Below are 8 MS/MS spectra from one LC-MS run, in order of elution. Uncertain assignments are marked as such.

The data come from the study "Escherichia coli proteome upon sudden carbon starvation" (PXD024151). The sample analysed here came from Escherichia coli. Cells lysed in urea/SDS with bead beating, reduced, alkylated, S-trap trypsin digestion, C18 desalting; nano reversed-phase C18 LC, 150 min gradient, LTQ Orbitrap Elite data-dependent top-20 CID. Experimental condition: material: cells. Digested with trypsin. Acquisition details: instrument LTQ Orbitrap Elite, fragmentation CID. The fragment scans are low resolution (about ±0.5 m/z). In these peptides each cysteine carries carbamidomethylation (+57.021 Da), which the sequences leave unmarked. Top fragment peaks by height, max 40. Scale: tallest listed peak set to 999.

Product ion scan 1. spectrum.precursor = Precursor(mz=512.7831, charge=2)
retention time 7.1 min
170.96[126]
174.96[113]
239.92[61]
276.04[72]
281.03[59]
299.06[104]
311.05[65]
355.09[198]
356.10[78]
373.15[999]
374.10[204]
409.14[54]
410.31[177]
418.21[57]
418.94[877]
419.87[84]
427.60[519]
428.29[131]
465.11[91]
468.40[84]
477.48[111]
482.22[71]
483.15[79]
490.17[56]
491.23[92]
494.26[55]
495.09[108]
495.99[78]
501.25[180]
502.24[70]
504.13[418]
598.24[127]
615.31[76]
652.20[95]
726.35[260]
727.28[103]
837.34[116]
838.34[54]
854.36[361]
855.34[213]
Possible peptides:
  AVQQ[-17.0265]NKPTR	moderate, 65%
  AVQQN[-17.0265]KPTR	very low, 5%
  something else	very low, 30%
The fragments leave the site open.
Observed mass: 1023.552 Da
Ions assigned (best match):
170.96,b2
174.96,y1
276.04,y2
281.03,b3-H2O
299.06,b3
355.09,y3-H2O
373.15,y3
374.10,y3 M+1
427.60,y7²⁺
468.40,y8-H2O²⁺
477.48,y8²⁺
483.15,y4-H2O
501.25,y4
502.24,y4 M+1
504.13,precursor-H2O²⁺
598.24,y5-NH3
615.31,y5
652.20,b6
726.35,y6
727.28,y6 M+1
837.34,y7-NH3
838.34,y7-NH3 M+1
854.36,y7
855.34,y7 M+1

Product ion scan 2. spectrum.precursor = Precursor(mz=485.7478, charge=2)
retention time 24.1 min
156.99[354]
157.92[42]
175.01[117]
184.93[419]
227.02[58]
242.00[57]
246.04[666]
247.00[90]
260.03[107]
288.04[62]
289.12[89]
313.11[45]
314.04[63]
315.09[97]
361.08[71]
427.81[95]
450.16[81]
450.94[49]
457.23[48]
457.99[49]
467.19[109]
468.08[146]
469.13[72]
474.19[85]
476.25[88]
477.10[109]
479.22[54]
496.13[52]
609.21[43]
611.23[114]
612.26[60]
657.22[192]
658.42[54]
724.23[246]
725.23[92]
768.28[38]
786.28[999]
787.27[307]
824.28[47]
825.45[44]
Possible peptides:
  ALEN[-17.0265]GEQVK	low, 50%
  ALENGEQ[-17.0265]VK	very low, 20%
  something else	very low, 30%
The fragments leave the site open.
Observed mass: 969.481 Da
Ions assigned (best match):
156.99,a2
184.93,b2
246.04,y2
314.04,b3
450.16,y8²⁺ or b5-H2O
468.08,b5
657.22,y6
658.42,y6 M+1
725.23,b7
768.28,y7-H2O
786.28,y7
787.27,y7 M+1
824.28,b8

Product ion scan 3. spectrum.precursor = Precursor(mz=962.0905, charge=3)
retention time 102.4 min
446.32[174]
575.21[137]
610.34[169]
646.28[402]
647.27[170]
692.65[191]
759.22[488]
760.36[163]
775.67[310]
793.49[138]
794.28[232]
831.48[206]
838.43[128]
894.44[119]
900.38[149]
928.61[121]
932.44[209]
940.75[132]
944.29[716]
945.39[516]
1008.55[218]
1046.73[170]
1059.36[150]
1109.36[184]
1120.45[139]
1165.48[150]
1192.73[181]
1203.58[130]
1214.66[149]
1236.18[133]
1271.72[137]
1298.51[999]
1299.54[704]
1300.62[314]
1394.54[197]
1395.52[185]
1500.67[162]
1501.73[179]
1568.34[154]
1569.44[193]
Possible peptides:
  DALNSGSAGTEDEVTTPAADNAIAEAAER and a calcium ion in place of two protons (+37.947 Da), position not fixed by the fragments	low, 40%
  something else	low, 60%
Observed mass: 2883.250 Da
Ions assigned:
446.32,y4
575.21,y5
646.28,y6
647.27,y6 M+1
692.65,b14²⁺
759.22,y7
760.36,y7 M+1
794.28,b16²⁺
932.44,y18-H2O²⁺
944.29,y9
945.39,y9 M+1
1059.36,y10
1120.45,y22²⁺ or b23²⁺
1192.73,y24²⁺
1236.18,y25²⁺
1298.51,y13
1299.54,y13 M+1
1500.67,y15
1501.73,y15 M+1

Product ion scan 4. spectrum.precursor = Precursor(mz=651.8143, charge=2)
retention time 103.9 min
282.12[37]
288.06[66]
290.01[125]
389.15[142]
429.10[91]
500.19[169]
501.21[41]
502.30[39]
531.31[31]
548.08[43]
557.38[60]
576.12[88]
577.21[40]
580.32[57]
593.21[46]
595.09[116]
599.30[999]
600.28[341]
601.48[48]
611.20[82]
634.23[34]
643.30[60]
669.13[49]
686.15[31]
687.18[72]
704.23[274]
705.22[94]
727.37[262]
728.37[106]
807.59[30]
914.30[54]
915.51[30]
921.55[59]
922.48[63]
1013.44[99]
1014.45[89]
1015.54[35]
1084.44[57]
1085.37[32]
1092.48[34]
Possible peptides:
  AFN[-17.0265]EMQPIVDR	moderate, 70%
  something else	very low, 30%
Observed mass: 1301.614 Da
Ions assigned:
288.06,a3
290.01,y2
389.15,y3
548.08,a5
576.12,b5
577.21,b5 M+1
599.30,y5
600.28,y5 M+1
686.15,b6-H2O
687.18,b6-NH3
704.23,b6
705.22,b6 M+1
727.37,y6
728.37,y6 M+1
914.30,b8
1013.44,b9
1084.44,y9
1085.37,y9 M+1

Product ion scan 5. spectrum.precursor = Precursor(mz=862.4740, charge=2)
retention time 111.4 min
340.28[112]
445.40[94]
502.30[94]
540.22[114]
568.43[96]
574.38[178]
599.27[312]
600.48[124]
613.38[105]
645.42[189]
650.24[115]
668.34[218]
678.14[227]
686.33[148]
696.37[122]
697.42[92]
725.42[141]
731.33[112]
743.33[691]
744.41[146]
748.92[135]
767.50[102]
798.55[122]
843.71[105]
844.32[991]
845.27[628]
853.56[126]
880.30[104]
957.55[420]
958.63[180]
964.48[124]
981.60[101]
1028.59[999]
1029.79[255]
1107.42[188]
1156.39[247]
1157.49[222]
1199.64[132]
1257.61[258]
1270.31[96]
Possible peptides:
  AGVN[-17.0265]GGSGIALTGSPITLR	moderate, 65%
  something else	very low, 35%
Observed mass: 1722.933 Da
Ions assigned:
502.30,y4
599.27,y5
668.34,y6-H2O
686.33,y6
696.37,b9
725.42,y7-H2O
743.33,y7
744.41,y7 M+1
748.92,y16²⁺
798.55,y17²⁺
844.32,y8
845.27,y8 M+1
853.56,precursor-H2O²⁺
880.30,b11
957.55,y9
958.63,y9 M+1
964.48,b12-NH3
1028.59,y10
1107.42,b14-H2O

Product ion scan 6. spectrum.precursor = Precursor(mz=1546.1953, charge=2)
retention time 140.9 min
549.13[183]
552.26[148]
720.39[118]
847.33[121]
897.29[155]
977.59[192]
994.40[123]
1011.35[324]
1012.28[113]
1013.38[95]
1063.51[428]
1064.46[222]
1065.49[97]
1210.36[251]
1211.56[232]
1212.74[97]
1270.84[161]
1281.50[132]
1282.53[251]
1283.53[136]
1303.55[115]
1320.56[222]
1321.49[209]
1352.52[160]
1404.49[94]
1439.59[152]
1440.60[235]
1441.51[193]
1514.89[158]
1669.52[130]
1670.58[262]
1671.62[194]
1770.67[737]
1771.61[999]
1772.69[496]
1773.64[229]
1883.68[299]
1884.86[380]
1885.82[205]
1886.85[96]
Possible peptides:
  M[+15.9949]GTMDPTFN[+0.9840]PVITDDSAAFSEQAVAAMEK	very low, 30%
  MGTM[+15.9949]DPTFN[+0.9840]PVITDDSAAFSEQAVAAMEK	very low, 25%
  M[+15.9949]GTMDPTFNPVITDDSAAFSEQAVAAMEK via the M+1 peak	very low, 15%
  something else	very low, 30%
Observed mass: 3090.376 Da
Ions assigned (best match):
549.13,y5
552.26,b5
720.39,y14²⁺
847.33,y8
897.29,b8
994.40,b9-H2O
1012.28,b9
1063.51,y10
1064.46,y10 M+1
1210.36,y11
1211.56,y11 M+1
1281.50,y12
1303.55,b12-H2O
1321.49,b12
1352.52,y13
1404.49,b13-H2O
1439.59,y14
1669.52,y16
1770.67,y17
1771.61,y17 M+1
1883.68,y18
1884.86,y18 M+1

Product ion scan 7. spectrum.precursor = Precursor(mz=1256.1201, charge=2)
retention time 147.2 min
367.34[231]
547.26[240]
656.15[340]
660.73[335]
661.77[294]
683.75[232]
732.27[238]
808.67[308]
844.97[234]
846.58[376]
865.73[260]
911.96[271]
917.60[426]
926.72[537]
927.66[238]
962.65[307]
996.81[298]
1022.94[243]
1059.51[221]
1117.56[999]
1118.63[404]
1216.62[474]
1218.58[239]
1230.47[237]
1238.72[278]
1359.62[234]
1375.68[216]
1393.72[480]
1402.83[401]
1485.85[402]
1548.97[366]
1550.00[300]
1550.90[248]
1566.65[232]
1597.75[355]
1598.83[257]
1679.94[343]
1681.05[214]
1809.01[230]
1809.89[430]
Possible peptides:
  MDLTQLEMFNAVAEAGSITQAAAK via the M+1 peak	high, 85%
  something else	very low, 15%
PTMs: none | Bonds covered: 7 of 23 | From protein: Uncharacterized HTH-type transcriptional regulator YneJ (yneJ, P77309) | Observed mass: 2510.226 Da (M+1 peak)
Ions assigned:
846.58,y9
917.60,y10
962.65,b8
1117.56,y12
1118.63,y12 M+1
1216.62,y13
1375.68,b12-H2O
1393.72,b12
1548.97,y16
1550.00,y16 M+1
1679.94,y17
1681.05,y17 M+1
1809.01,y18

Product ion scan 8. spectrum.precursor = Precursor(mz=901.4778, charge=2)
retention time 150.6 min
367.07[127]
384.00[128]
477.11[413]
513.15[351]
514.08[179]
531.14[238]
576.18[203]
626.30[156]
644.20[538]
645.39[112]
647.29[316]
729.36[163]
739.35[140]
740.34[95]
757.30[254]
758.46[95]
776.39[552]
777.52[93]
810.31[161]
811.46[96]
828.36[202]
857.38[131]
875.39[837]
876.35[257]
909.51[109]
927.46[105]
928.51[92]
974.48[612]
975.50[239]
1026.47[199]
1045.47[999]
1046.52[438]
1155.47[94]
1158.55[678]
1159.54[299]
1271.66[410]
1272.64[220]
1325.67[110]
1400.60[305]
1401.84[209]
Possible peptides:
  [+27.9949]-MNKEILAVVEAVSNEK	moderate, 70%
  MNK[+27.9949]EILAVVEAVSNEK	very low, 15%
  something else	very low, 15%
The fragments leave the site open.
From protein: Transcription termination/antitermination protein NusA (nusA, P0AFF8) | Observed mass: 1800.941 Da
Ions assigned (best match):
384.00,b3-H2O
477.11,y4
513.15,b4-H2O
531.14,b4
576.18,y5
626.30,b5-H2O
644.20,b5
645.39,b5 M+1
647.29,y6
729.36,a6
739.35,b6-H2O
757.30,b6
758.46,b6 M+1
776.39,y7
777.52,y7 M+1
810.31,b7-H2O
811.46,b7-H2O M+1
828.36,b7
857.38,y8-H2O
875.39,y8
876.35,y8 M+1
927.46,b8
974.48,y9
975.50,y9 M+1
1026.47,b9
1045.47,y10
1046.52,y10 M+1
1155.47,b10
1158.55,y11
1159.54,y11 M+1
1271.66,y12
1272.64,y12 M+1
1325.67,b12
1400.60,y13